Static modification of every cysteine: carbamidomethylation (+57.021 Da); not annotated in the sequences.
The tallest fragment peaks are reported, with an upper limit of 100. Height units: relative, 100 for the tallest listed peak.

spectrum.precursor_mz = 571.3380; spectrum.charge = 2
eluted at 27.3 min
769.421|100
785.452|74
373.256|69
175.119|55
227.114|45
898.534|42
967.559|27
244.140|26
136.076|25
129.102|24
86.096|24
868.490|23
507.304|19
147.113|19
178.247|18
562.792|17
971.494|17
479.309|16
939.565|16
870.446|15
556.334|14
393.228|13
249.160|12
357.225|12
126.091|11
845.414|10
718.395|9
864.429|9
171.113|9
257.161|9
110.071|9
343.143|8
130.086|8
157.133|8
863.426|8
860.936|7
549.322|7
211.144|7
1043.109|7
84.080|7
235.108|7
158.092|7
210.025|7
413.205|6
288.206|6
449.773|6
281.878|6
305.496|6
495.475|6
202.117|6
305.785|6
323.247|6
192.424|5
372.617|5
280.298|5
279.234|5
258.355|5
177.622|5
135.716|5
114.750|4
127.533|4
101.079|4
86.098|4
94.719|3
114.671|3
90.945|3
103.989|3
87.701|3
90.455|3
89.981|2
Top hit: SRIPTVDVVR - 98%
PTMs: none
Elemental formula: C49H88N16O15
Monoisotopic mass: 1140.6615 Da
Mass error: -0.1 ppm
Matched intensity: 56%
Bonds covered: 5 of 9
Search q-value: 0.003
Protein: DNA-directed RNA polymerase subunit beta' (rpoC, A0A2G9IHY2)
Residues: 1084-1093
Protein's organism: Prevotella intermedia
Observed mass: 1140.661 Da
Residues the ladder does not order: S1-R2, P4-D7
Explained peaks: Imm-L/I (86.096), y1-NH3 (158.092), y1 (175.119), IP internal (211.144), b2-NH3 (227.114), b2 (244.140), y2-NH3 (257.161), b3 (357.225), y3 (373.256), y7^2 (393.228), PTVD internal (413.205), y8^2 (449.773), b7 (769.421), y7 (785.452), b8 (868.490), y8 (898.534), a9 (939.565), b9 (967.559)

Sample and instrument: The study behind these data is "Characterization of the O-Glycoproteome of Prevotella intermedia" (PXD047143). Species sampled: Prevotella intermedia ATCC 25611 = DSM 20706. Sample conditions: strain: ATCC 25611. Proteins were proteolysed with trypsin. The instrument was Orbitrap Fusion Lumos.